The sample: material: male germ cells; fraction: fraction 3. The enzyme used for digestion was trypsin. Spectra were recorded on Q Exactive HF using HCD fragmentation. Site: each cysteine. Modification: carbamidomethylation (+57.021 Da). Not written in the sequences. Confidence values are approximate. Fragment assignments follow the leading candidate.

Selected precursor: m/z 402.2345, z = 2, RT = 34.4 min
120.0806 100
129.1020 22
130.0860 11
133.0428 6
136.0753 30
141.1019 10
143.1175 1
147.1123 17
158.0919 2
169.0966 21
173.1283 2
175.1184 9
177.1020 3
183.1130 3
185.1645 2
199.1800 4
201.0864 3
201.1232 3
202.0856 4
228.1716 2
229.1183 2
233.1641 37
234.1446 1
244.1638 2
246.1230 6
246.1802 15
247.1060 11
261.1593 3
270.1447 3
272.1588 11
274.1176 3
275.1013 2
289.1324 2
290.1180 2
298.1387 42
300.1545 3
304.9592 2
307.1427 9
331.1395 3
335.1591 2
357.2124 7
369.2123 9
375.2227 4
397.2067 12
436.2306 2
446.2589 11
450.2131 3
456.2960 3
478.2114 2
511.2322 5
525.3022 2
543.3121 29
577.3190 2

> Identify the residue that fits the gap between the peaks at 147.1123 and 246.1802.
The interval measures 99.0679 and matches valine (V), residue mass 99.0684.

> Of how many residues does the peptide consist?
7 amino acid residues.

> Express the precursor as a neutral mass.
It is 802.454 Da, since (m/z − 1.00728) × 2 gives that value.

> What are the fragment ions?
120.0806 → imm. F
129.1020 → y1-H2O
130.0860 → y1-NH3
141.1019 → internal PA-CO
147.1123 → y1
169.0966 → internal PA
201.0864 → internal AE
201.1232 → internal EV-CO
228.1716 → y2-H2O
229.1183 → internal EV
233.1641 → a2
246.1802 → y2
261.1593 → b2
272.1588 → y5(2+)
298.1387 → internal PAE
300.1545 → internal AEV
357.2124 → y3-H2O
375.2227 → y3
397.2067 → internal PAEV
446.2589 → y4
525.3022 → y5-H2O
543.3121 → y5

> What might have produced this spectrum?
* FLPAEVK | 99%

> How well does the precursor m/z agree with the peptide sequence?
The m/z calculates to 402.2367, so the error is -5.5 ppm.

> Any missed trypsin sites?
Zero.

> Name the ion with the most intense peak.
m/z 120.0806 is labelled imm. F, which refers to the immonium ion of phenylalanine.